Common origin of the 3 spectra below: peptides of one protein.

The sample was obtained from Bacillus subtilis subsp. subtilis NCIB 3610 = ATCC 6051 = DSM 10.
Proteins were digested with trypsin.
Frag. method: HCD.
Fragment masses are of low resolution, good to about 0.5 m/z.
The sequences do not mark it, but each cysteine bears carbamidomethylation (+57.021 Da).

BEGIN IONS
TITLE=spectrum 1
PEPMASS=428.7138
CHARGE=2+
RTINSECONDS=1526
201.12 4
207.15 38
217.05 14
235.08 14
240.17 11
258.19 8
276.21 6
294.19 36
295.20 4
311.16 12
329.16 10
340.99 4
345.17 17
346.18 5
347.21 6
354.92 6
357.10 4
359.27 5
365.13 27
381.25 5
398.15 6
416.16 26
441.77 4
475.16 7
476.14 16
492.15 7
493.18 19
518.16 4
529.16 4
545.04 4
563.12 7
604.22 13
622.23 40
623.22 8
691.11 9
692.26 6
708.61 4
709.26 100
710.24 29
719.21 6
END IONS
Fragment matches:
294.19	y2+
365.13	y3+
493.18	y4+
622.23	y5+
709.26	y6+
235.08	b2+
492.15	b4+
563.12	b5+
710.24	b6+
347.21	y3-H2O+
476.14	y4-NH3+
604.22	y5-H2O+
217.05	b2-H2O+
207.15	a2+
623.22	y5+ iso1
Call: FSEQAFK
Est. probability: 0.99

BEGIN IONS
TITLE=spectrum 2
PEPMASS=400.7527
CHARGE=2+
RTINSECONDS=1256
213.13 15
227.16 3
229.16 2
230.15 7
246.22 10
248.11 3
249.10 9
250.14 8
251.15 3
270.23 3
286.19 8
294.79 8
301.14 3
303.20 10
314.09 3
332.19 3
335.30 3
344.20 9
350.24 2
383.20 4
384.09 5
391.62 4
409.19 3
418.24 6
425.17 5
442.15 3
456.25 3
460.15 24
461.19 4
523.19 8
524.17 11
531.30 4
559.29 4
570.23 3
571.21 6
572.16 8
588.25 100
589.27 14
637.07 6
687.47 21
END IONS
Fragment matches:
303.20	y2+
418.24	y3+
531.30	y4+
588.25	y5+
687.47	y6+
344.20	y6++
213.13	b2+
270.23	b3+
383.20	b4+
286.19	y2-NH3+
570.23	y5-H2O+
589.27	y5+ iso1
Call: LVGLDRK
Est. probability: 0.99

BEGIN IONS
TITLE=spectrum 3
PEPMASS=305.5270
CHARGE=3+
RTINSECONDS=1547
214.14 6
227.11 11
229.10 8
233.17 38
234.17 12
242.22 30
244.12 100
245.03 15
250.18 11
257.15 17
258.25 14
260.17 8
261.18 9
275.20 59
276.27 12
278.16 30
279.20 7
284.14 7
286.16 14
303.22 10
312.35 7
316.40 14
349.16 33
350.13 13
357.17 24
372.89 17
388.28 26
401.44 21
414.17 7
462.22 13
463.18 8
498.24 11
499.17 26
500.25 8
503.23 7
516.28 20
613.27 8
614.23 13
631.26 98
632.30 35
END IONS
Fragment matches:
275.20	y2+
388.28	y3+
516.28	y4+
631.26	y5+
316.40	y5++
372.89	y6++
401.44	y7++
284.14	b3+
257.15	y2-H2O+
613.27	y5-H2O+
632.30	y5+ iso1
Call: IGLDQIKK
Est. probability: 0.99

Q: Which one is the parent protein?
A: Poly(glycerol-phosphate) alpha-glucosyltransferase (tagE, P13484).

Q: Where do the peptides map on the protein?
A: IGLDQIKK (105-112), FSEQAFK (495-501), LVGLDRK (572-578).

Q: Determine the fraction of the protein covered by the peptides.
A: Of the 673 residues in the protein, the peptides cover 22, or 3%.